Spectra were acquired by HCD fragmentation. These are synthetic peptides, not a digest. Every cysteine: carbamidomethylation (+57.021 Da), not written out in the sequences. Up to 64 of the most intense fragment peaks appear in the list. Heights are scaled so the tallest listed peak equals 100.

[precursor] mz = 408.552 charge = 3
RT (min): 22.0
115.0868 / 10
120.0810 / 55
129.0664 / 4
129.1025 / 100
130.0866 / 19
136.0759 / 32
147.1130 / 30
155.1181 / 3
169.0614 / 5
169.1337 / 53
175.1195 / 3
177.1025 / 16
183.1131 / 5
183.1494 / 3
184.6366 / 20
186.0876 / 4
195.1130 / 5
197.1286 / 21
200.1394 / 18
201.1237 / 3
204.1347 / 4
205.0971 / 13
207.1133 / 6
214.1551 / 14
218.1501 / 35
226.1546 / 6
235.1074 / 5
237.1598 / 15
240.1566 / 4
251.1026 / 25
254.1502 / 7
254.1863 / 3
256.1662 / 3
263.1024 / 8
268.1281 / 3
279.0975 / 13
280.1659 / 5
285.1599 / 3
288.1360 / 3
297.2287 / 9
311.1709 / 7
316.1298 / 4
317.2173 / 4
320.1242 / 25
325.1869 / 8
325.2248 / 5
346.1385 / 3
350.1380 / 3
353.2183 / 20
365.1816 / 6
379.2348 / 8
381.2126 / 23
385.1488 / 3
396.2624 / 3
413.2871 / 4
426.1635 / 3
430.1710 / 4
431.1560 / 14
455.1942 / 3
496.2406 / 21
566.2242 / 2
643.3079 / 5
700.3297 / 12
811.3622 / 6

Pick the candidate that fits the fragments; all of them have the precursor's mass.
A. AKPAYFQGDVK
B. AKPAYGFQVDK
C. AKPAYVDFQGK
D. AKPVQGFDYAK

Which one? D, AKPVQGFDYAK.

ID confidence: 0.99
Annotation:
129.1025 y1-H2O
120.0810 Imm-F
218.1501 y2
136.0759 Imm-Y
147.1130 y1
320.1242 int. GFD
381.2126 y3
496.2406 y4
130.0866 y1-NH3
200.1394 b2
700.3297 y6
325.1869 int. PVQ
379.2348 b4-NH3
254.1502 b5-NH3++
811.3622 y7-NH3
280.1659 b3-NH3
183.1131 b2-NH3
643.3079 y5
325.2248 int. KPV
426.1635 int. FDY
201.1237 y2-NH3
396.2624 b4